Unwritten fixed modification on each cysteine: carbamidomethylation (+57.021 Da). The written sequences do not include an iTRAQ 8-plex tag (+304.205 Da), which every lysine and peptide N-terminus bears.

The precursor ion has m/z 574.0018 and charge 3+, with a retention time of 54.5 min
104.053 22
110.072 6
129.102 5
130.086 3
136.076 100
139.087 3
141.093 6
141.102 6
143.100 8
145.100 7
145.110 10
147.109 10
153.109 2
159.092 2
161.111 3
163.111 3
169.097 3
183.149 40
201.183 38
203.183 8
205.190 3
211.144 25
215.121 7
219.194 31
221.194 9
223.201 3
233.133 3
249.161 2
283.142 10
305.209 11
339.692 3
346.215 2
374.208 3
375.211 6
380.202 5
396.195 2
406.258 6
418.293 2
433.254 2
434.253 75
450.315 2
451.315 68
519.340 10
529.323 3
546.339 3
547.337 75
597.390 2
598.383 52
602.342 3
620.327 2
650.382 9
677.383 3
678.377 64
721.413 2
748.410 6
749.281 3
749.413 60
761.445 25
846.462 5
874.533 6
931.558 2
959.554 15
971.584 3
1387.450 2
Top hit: EIMAPLYFK
Estimated confidence: 0.99
Alternatives: nothing close
Chemical formula: C68[13C]14H130N16[15N]2O19S | Backbone bonds with an ion: 8 of 8 | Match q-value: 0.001 | Observed mass: 1718.984 Da | Order taken from the database: none
Peak annotations: imm. M at 104.053, imm. Y at 136.076, internal AP-CO at 141.102, internal AP at 169.097, internal PL-CO at 183.149, internal PL at 211.144, cleaved tag at 305.209, internal PLY at 374.208, a(1) at 406.258, b(1) at 434.253, y(1) at 451.315, a(2) at 519.340, b(2)-H2O at 529.323, b(2) at 547.337, y(2) at 598.383, a(3) at 650.382, b(3) at 678.377, a(4) at 721.413, b(4) at 749.413, y(3) at 761.445, b(5) at 846.462, y(4) at 874.533, a(6) at 931.558, b(6) at 959.554, y(5) at 971.584

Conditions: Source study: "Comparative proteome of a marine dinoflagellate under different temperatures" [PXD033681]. Source species: Prorocentrum donghaiense. The sample: material: cells; medium: K medium in filtered seawater (30 psu); itraq mix: 19, 22, 25 and 28 °C, two biological replicates each. Peptides were produced with trypsin as the protease. The fragmentation method was HCD, and the measurements were made on Q Exactive.